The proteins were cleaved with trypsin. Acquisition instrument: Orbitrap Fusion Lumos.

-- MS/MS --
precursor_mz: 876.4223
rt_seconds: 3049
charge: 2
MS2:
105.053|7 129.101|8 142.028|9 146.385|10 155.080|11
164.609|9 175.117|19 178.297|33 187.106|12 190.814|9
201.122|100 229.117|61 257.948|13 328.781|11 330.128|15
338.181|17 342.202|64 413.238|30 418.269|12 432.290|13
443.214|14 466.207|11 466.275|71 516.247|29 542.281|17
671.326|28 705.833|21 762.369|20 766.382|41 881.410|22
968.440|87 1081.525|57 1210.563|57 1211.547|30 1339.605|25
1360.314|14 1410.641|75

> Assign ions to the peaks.
129.10: y1-H2O
201.12: a2
229.12: b2
330.13: int. AEE
342.20: b3
413.24: b4
443.21: int. IAEE
466.28: y3
542.28: b5
671.33: b6
705.83: y12++
762.37: y13++
766.38: y6
881.41: y7
968.44: y8
1081.53: y9
1210.56: y10
1339.61: y11
1410.64: y12

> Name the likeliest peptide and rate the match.
DIIAEEISDNADYRK
P(correct): 99%